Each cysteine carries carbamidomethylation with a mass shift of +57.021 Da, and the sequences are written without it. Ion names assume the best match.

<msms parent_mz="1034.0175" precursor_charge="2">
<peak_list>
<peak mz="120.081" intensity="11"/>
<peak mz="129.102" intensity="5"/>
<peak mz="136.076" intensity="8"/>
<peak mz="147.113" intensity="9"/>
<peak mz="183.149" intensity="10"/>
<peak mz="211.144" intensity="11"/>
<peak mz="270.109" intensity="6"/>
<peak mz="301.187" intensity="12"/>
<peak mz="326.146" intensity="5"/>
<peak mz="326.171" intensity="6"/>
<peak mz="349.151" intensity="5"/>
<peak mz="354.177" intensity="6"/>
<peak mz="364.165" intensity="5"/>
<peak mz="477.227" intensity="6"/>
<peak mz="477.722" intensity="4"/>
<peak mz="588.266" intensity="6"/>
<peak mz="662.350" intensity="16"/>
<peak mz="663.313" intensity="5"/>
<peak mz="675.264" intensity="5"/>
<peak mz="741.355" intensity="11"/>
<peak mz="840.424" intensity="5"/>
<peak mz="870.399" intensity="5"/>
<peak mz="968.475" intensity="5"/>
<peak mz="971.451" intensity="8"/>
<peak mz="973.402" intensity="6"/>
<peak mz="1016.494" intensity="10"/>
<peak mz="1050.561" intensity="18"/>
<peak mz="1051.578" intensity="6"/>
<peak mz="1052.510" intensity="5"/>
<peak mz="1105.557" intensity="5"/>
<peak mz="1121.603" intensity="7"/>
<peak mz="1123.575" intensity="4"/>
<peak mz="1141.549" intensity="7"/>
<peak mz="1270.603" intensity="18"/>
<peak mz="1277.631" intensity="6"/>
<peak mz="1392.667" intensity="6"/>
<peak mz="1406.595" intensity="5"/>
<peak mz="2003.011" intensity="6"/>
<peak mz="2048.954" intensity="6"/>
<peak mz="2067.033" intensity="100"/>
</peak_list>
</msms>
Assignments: y1 = 147.113, y3 = 364.165, y6 = 663.313, b2 = 211.144, y1-H2O = 129.102, y17-H2O²⁺ = 968.475, a2 = 183.149, immonium F = 120.081
Peptide matches:
* LPIDTFETVM(ox)QLAVEGCK	55%

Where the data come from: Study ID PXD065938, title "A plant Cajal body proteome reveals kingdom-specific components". Sample source (organism): Nicotiana benthamiana. Recorded for this sample: material: leaf nuclear fractions and isolated Cajal bodies; extract: fluorescence-activated sorted nuclei and particles, crosslink reversed; method: label-free, Orbitrap Exploris 480, top20 HCD; pooled peak list. For digestion, trypsin was used. Multiply charged fragments may be listed at their singly charged m/z, since the data were charge-deconvoluted.